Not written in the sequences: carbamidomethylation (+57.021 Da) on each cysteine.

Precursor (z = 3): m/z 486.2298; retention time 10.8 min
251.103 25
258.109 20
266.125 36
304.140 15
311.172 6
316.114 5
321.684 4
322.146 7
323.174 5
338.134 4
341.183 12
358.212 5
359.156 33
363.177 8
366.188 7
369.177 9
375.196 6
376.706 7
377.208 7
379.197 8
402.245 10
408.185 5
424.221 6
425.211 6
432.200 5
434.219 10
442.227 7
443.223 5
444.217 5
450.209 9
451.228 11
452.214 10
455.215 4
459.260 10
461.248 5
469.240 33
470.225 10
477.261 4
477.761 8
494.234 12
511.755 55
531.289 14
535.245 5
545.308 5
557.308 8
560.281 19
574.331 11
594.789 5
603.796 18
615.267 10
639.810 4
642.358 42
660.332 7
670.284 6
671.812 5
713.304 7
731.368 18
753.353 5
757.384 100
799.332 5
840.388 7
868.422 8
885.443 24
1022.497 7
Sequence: SYSPHQPEEINR
Certainty: very high
Mods: none; Formula: C62H93N19O22; Monoisotopic mass: 1455.6743 Da; Precursor mass error: -4.6 ppm; Matched intensity: 42%; Bonds covered: 8 of 11; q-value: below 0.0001; Measured neutral mass: 1455.668 Da; Order not shown by the fragments: S1-Y2, I10-R12
Explained peaks:
251.103,b(2)
338.134,b(3)
363.177,PHQ internal
379.197,y(6)^2
402.245,y(3)
434.219,y(7)-H2O^2
443.223,y(7)^2
450.209,SPHQ internal
511.755,y(8)^2
531.289,y(4)
560.281,y(9)^2
594.789,y(10)-H2O^2
603.796,y(10)^2
660.332,y(5)
757.384,y(6)
868.422,y(7)-NH3
885.443,y(7)
1022.497,y(8)

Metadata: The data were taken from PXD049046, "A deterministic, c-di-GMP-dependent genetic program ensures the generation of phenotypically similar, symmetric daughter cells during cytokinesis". The sample is from Myxococcus xanthus. Conditions of this sample: material: cells; treatment: biotin 100 µM and cephalexin 35 µg/ml; time: 4 h; medium: 1% CTT liquid medium; extract: streptavidin enrichment of biotinylated proteins, on-bead tryptic digest. The protease here was trypsin. Instrument: Orbitrap Exploris 480, HCD.